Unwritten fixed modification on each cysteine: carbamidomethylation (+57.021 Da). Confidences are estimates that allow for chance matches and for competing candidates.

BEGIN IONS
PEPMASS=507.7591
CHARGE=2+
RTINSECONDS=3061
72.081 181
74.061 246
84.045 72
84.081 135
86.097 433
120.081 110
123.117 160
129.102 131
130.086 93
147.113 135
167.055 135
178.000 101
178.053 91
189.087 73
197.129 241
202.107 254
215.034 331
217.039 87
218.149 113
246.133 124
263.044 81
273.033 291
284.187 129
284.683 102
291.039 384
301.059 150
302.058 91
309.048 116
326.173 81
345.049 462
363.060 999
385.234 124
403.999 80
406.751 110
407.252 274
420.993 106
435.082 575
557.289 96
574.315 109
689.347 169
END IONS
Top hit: [Gln->pyro-Glu]-QITDQDLAK (prob. 0.99)
Chemical formula: C43H71N11O17 | Mass error: +0.7 ppm | Share of listed intensity explained: 26% | Cleavages seen: 4 of 8 | From protein: DNA replication licensing factor MCM4 (MCM4, P30665) | Organism: Saccharomyces cerevisiae | Neutral mass: 1013.504 Da | Order taken from the database: Q1-T3, Q5-L7
Annotation: {"147.113": "y1", "218.149": "y2", "574.315": "y5", "689.347": "y6", "326.173": "b3", "129.102": "y1-H2O", "130.086": "y1-NH3", "557.289": "y5-NH3", "84.045": "a1", "197.129": "a2", "74.061": "T immonium", "84.081": "K-NH3 immonium", "86.097": "L/I immonium"}

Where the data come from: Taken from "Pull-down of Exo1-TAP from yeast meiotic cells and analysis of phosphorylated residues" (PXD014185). Sample from Saccharomyces cerevisiae. Study of how the Cdc5 kinase phosphorylates the nuclease Exo1 during meiotic recombination in budding yeast. TAP-tagged Exo1 was pulled down from synchronous ndt80-deleted meiotic cells after induction of CDC5, and the gel band was analysed to map phosphorylated residues. Sample details: strain: VBD2070; material: meiotic cells; genotype: ndt80 deletion, Exo1-TAP, inducible CDC5; treatment: CDC5 induction; time: 8 h 15 min in meiosis (1 h 15 min after CDC5 induction); medium: sporulation medium; extract: Exo1-TAP pull-down, excised gel band. The digesting enzyme was trypsin. Acquisition details: instrument Q Exactive HF-X, fragmentation HCD.